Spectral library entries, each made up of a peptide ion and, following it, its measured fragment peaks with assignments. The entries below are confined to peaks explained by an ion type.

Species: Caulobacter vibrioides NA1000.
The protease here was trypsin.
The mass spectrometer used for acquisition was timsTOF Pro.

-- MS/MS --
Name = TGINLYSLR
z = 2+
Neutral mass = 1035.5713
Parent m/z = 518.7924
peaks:
271.174 <2> (y2-NH3)
272.155 <5> (b3)
288.202 <2> (y2)
374.709 <3> (y6-NH3++)
375.233 <15> (y3)
481.275 <3> (b5-H2O)
499.288 <3> (b5)
509.784 <3> (parent-H2O++)
510.284 <5> (parent-NH3++)
538.298 <45> (y4)
651.378 <35> (y5)
748.409 <15> (y6-NH3)
765.422 <100> (y6)
878.510 <9> (y7)
918.493 <2> (y8-NH3)
935.535 <9> (y8)
Assignment confidence: 99%

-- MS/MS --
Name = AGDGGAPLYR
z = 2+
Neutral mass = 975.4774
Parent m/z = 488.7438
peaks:
340.121 <9> (b5-H2O)
358.134 <3> (b5)
451.263 <2> (y3)
548.316 <100> (y4)
619.350 <28> (y5)
676.373 <24> (y6)
733.400 <43> (y7)
831.397 <2> (y8-NH3)
848.422 <10> (y8)
905.443 <2> (y9)
906.446 <2> (y9 iso1)
Assignment confidence: 99%

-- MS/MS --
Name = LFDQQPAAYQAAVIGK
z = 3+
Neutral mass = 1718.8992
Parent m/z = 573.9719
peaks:
317.219 <15> (y3)
376.191 <11> (b3)
434.204 <10> (int(AAYQ))
487.317 <13> (y5)
504.237 <18> (b4)
536.276 <16> (y15+++)
558.363 <50> (y6)
632.300 <100> (b5)
669.401 <12> (y7-NH3)
686.432 <46> (y7)
800.384 <13> (b7)
849.492 <16> (y8)
871.430 <24> (b8)
920.523 <45> (y9)
Assignment confidence: 99%